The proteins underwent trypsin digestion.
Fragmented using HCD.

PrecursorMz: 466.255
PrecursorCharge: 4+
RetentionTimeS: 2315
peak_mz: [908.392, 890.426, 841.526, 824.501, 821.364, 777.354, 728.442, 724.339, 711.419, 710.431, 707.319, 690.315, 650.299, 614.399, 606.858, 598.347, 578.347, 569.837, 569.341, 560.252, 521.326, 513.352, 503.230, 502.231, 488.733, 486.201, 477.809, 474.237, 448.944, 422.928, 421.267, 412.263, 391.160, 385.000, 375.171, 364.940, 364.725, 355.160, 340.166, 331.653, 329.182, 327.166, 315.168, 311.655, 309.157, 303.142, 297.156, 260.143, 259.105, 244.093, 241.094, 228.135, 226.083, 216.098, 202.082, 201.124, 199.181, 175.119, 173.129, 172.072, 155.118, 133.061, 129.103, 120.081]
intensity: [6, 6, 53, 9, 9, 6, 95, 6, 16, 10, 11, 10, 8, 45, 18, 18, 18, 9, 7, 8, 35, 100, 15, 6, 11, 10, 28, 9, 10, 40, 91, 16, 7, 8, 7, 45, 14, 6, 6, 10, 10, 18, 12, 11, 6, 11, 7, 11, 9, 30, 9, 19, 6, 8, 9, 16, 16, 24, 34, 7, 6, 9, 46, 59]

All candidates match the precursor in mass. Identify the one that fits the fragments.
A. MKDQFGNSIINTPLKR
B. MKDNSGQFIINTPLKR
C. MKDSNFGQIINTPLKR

Candidate A: MKDQFGNSIINTPLKR. The b and y ions that match come to 18 for A, 11 for B and 11 for C.

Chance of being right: 98%
Annotation: {"513.352": "y4", "728.442": "y6", "421.267": "y7²⁺", "120.081": "immonium F", "841.526": "y7", "614.399": "y5", "521.326": "y9²⁺", "173.129": "int(SI-CO)", "244.093": "int(DQ)", "477.809": "y8²⁺", "175.119": "y1", "228.135": "int(IN)", "578.347": "y10²⁺", "598.347": "y11-NH3²⁺", "606.858": "y11²⁺", "711.419": "y6-NH3", "412.263": "y7-H2O²⁺", "201.124": "int(SI)", "503.230": "b4", "364.725": "y6²⁺", "315.168": "int(NSI)", "707.319": "b6", "260.143": "b2", "486.201": "b4-NH3", "329.182": "int(INT)", "710.431": "y6-H2O", "259.105": "int(GNS)", "202.082": "int(NS)", "821.364": "b7", "824.501": "y7-NH3", "569.837": "y10-NH3²⁺", "241.094": "int(GNS-H2O)", "650.299": "b5", "216.098": "int(NT)", "391.160": "int(DQF)", "172.072": "int(GN)", "297.156": "int(NSI-H2O)", "375.171": "b3", "569.341": "y10-H2O²⁺", "908.392": "b8"}